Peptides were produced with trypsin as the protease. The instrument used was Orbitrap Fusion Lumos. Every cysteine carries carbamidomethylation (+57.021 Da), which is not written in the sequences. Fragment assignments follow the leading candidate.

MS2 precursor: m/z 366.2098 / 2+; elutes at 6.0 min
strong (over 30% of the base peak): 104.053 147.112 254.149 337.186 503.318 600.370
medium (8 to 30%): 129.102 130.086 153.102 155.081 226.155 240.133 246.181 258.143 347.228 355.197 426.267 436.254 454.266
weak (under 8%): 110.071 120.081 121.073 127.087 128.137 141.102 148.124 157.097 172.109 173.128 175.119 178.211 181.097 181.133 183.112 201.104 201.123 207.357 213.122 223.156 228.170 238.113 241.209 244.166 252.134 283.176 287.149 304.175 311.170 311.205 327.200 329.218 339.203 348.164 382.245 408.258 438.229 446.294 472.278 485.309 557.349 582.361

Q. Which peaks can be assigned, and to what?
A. y1 147.112 | y2 246.181 | y3 347.228 | y4 446.294 | y5 503.318 | y6 600.370 | y1-H2O 129.102 | y1-NH3 130.086 | y2-H2O 228.170 | y3-H2O 329.218 | y5-H2O 485.309 | y6-H2O 582.361 | a2 201.104 | internal PG-CO 127.087 | internal PG 155.081 | internal GV 157.097 | internal VT-CO 173.128 | internal VT-H2O 183.112 | internal VT 201.123 | internal GVT-H2O 240.133 | internal PGV 254.149 | internal GVT 258.143 | internal PGVT 355.197 | internal PGVTV 454.266 | M immonium 104.053

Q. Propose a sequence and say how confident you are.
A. MPGVTVK
Match confidence: 99%

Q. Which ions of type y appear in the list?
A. y1, y2, y3, y4, y5 and y6.